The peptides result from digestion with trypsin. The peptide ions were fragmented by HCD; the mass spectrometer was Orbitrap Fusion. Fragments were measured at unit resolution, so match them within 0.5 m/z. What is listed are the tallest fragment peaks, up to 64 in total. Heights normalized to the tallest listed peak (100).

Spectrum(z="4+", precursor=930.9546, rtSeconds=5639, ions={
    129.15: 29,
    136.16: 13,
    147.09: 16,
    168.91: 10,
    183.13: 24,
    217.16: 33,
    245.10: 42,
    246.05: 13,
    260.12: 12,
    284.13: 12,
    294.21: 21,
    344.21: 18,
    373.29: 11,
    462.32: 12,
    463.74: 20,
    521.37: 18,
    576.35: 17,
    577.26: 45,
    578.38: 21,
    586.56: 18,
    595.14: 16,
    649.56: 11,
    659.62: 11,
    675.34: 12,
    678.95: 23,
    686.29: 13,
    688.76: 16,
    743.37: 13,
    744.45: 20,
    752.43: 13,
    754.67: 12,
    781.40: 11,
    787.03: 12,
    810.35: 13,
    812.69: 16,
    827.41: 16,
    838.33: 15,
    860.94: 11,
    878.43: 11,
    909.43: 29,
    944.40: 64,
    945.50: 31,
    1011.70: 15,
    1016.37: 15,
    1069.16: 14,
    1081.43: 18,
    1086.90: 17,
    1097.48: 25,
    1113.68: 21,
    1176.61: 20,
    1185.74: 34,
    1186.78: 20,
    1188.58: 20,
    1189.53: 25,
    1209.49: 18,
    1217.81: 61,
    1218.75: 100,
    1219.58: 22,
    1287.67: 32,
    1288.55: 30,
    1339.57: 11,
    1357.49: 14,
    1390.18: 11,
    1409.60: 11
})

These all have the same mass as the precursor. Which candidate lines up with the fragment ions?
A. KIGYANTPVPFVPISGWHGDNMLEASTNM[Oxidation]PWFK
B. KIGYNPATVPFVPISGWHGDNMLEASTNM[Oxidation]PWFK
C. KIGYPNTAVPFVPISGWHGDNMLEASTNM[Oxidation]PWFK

Candidate B: KIGYNPATVPFVPISGWHGDNMLEASTNM[Oxidation]PWFK. Series b and y, matched ions: 18 for A, 21 for B and 19 for C.

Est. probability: 98%
Fragment matches:
mz,ion
944.40,b9+
1217.81,y21++
577.26,y4+
1287.67,b12+
945.50,b9+ isotope
1288.55,b12+ isotope
129.15,y1-H2O+
1097.48,y9+
294.21,y2+
578.38,y4+ isotope
1188.58,b11+
744.45,b7+
1209.49,y10-NH3+
521.37,b10++
576.35,b5+
827.41,b8-H2O+
147.09,y1+
838.33,y6+
1011.70,b19++
1069.16,b20++ or y18++
136.16,imm. Y
462.32,b4+
1339.57,y11+